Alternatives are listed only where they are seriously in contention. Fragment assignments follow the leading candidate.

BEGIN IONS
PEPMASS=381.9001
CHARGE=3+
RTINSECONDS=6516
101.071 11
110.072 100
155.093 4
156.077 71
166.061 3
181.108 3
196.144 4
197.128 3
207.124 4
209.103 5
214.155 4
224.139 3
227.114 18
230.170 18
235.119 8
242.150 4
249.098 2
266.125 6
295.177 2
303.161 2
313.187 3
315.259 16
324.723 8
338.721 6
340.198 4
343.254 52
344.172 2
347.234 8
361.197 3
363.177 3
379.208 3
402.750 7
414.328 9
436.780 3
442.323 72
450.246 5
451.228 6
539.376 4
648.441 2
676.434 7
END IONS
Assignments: y1 +H (156.077) | y2 +A (227.114) | y3 +L (340.198) | y5²⁺ +HQ (303.161) | b1 +[TMT6plex]-L (343.254) | b2 +V (442.323) | b3 +P (539.376) | b4 +H (676.434) | b4²⁺ (338.721) | b5²⁺ +Q (402.750) | y2-H2O (209.103) | y4-H2O (450.246) | y4-NH3 (451.228) | a1 (315.259) | a2 (414.328) | a4 (648.441) | int VP (197.128) | int PH-CO (207.124) | int QL-CO (214.155) | int PH (235.119) | int QL (242.150) | int HQ (266.125) | int QLA (313.187) | int PHQ (363.177) | int HQL (379.208) | imm Q (101.071) | imm H (110.072) | intact tag (230.170)
Likeliest peptide: [TMT6plex]-LVPHQLAH (99%)
Modifications: a TMT 6/10/11-plex tag on the N-terminus | Chemical formula: C50[13C]4H87N14[15N]O12 | Calculated mass: 1142.6763 Da | Error: +1.9 ppm | Share of listed intensity explained: 91% | Protein: Cytochrome c oxidase subunit 5B, mitochondrial (COX5B, G1TCZ0) | Location: 122-129

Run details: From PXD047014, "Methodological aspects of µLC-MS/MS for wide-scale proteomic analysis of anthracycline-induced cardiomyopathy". organism=Oryctolagus cuniculus. LV myocardium lysed in SDC/urea, TCEP/MMTS, acetone precipitation, Lys-C/trypsin digestion, TMT 10-plex labelling and pooling, high-pH reversed-phase fractionation, microflow (HALO C18, 1 mm) or nanoflow LC on Q Exactive Plus, positive mode MS2. Experimental condition: strain: New Zealand White; material: left ventricular myocardium; tmt channels: daunorubicin-treated and saline control, 3 animals each. The proteins underwent trypsin digestion. Fragmentation technique: HCD.